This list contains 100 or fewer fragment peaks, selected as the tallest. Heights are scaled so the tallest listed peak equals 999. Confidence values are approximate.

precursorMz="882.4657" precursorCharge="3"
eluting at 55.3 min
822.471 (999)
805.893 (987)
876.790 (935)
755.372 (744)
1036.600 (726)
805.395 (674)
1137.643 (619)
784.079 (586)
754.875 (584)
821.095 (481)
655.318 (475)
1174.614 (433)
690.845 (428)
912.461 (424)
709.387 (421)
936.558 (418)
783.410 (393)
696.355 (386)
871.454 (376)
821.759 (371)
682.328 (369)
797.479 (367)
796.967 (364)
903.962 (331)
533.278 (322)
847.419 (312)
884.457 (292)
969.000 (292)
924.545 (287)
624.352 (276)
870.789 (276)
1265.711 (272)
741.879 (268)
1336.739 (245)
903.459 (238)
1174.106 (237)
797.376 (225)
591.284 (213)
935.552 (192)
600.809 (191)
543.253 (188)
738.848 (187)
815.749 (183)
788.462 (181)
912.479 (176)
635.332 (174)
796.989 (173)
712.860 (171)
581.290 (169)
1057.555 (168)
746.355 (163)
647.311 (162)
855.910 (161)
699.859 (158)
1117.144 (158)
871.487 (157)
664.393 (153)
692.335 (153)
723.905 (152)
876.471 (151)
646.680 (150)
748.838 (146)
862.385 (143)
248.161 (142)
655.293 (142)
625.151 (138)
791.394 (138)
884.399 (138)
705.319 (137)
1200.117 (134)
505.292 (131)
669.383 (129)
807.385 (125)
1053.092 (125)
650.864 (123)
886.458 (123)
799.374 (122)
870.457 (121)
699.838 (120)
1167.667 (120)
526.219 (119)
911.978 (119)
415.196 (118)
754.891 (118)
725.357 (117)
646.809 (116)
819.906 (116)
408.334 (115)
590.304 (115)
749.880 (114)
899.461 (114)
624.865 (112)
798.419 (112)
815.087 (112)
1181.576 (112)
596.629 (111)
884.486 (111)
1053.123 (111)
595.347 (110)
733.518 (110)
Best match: LANPHYKPEMQAQTTLINFTVTK [0.99]
Elemental formula: C119H189N31O35S | Matched intensity: 53% | Bond coverage: 14 of 22 | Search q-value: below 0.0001 | Order not shown by the fragments: L1-N3, P4-H5, K7-E9, F19-V21, T22-K23
Explained peaks:
- y2, 248.161
- b5, 533.278
- b10 2+, 591.284
- y5, 595.347
- y11-H2O 2+, 624.352
- b11-NH3 2+, 646.809
- b11-NH3 2+ isotope, 647.311
- b11 2+, 655.318
- b12-NH3 2+, 682.328
- b12 2+, 690.845
- b6, 696.355
- y6, 709.387
- y13-H2O 2+, 723.905
- b13-NH3 2+, 746.355
- b13 2+, 754.875
- b13 2+ isotope, 755.372
- y14 2+, 798.419
- b14 2+, 805.395
- b14 2+ isotope, 805.893
- y7, 822.471
- b15-NH3 2+, 847.419
- b15 2+, 855.910
- precursor-H2O 3+, 876.471
- precursor-NH3 3+, 876.790
- b16-H2O 2+, 903.459
- b16-NH3 2+, 903.962
- b16 2+, 912.461
- y8, 935.552
- b17 2+, 969.000
- y9, 1036.600
- y10, 1137.643
- y20 2+, 1174.106
- y20 2+ isotope, 1174.614
- b10, 1181.576
- y11, 1265.711
- y12, 1336.739

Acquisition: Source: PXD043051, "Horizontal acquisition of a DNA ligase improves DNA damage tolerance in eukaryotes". The sample was sourced from Adineta vaga. The proteins had been digested by trypsin. The instrument used was timsTOF Pro.